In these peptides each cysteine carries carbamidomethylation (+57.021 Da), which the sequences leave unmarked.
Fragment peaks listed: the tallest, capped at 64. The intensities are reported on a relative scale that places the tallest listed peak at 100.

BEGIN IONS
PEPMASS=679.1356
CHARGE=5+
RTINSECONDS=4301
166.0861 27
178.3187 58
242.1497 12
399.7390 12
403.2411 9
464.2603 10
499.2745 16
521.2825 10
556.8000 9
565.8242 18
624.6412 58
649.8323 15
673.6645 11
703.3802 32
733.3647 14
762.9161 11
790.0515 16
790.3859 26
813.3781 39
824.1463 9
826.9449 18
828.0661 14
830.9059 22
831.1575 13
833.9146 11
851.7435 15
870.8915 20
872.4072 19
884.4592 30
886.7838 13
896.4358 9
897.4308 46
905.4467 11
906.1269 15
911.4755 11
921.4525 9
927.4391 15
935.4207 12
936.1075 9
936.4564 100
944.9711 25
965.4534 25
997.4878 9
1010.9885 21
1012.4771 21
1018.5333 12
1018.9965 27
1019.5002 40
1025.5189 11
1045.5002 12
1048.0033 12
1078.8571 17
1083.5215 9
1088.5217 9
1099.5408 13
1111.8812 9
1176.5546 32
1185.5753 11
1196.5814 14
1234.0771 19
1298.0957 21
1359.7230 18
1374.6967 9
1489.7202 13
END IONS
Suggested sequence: IQVMVDHANNGEHYDQLIAADNEKGNQIVR
Estimated probability: 99%
Molecular formula: C143H227N45O49S
Theoretical neutral mass: 3390.6375 Da
Measured neutral mass: 3390.642 Da
Order not fixed by the main ion series: I1-Q2, M4-D6, N10-G11, E12-Y14, A20-D21, K24-G25, Q27-V29
Fragment assignments:
| m/z | ion |
|---|---|
| 897.4308 | z(24)+++ |
| 813.3781 | c(14)++ |
| 703.3802 | c(6) |
| 1176.5546 | c(21)++ |
| 884.4592 | z(16)++ |
| 790.3859 | z(21)+++ M+1 |
| 965.4534 | c(26)+++ |
| 1012.4771 | z(27)+++ |
| 1298.0957 | c(23)++ |
| 870.8915 | c(15)++ |
| 826.9449 | z(15)++ |
| 1078.8571 | c(29)+++ |
| 790.0515 | z(21)+++ |
| 649.8323 | z(12)++ |
| 851.7435 | z(23)+++ |
| 927.4391 | c(25)+++ |
| 828.0661 | z(22)+++ |
| 1196.5814 | c(11) |
| 242.1497 | b(2) |
| 1048.0033 | c(18)++ |
| 399.7390 | z(7)++ |
| 1045.5002 | z(28)+++ |
| 1025.5189 | c(9) |
| 762.9161 | z(14)++ |
| 911.4755 | c(8) |
| 464.2603 | z(8)++ |
| 521.2825 | z(9)++ |
| 1083.5215 | c(19)++ |

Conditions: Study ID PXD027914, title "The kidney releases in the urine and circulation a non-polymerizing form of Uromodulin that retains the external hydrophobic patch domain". For digestion, trypsin was used. Fragment ions were generated by EThcD.